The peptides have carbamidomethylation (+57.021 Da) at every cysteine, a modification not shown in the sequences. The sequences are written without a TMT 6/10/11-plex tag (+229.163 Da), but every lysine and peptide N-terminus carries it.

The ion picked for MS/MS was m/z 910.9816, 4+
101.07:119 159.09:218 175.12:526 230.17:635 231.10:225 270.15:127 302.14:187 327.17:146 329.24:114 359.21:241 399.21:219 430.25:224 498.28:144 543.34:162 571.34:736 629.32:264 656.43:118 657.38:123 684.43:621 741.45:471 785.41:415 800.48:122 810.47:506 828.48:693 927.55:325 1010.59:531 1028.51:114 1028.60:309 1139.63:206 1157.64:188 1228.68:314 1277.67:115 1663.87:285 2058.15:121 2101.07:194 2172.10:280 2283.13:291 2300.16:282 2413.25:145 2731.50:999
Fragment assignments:
- 175.12: y1 +R
- 399.21: y3 +SH
- 498.28: y4 +V
- 629.32: y5 +M
- 785.41: y7 +GV
- 1028.51: y9 +GW
- 2101.07: y16
- 2172.10: y17 +A
- 2300.16: y18 +Q
- 2413.25: y19 +I
- 329.24: b1 +V
- 571.34: b3 +NQ
- 684.43: b4 +I
- 741.45: b5 +G
- 828.48: b6 +S
- 927.55: b7 +V
- 1028.60: b8 +T
- 1157.64: b9 +E
- 1228.68: b10 +A
- 2058.15: b15
- 2283.13: y18-NH3
- 810.47: b6-H2O
- 1010.59: b8-H2O
- 1139.63: b9-H2O
- 656.43: a4
- 800.48: a6
- 231.10: int(TE)
- 302.14: int(TEA)
- 101.07: immonium Q
- 159.09: immonium W
- 230.17: whole tag
Peptide call: VNQIGSVTEAIQACKLAQENGWGVMVSHR
Probability: 99%
Mods: only the fixed ones
Theoretical neutral mass: 3639.9020 Da
Matched intensity: 80%
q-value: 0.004
From protein: Gamma-enolase (ENO2, P09104)
Position in protein: 344-372
Protein's organism: Homo sapiens
Precursor neutral mass: 3639.897 Da

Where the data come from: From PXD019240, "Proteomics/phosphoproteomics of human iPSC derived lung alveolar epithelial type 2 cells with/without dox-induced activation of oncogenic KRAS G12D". Sample source (organism): Homo sapiens. Digestion enzyme: trypsin. Which instrument? Q Exactive HF-X. Charge deconvolution was applied to those fragments whose charge was readable.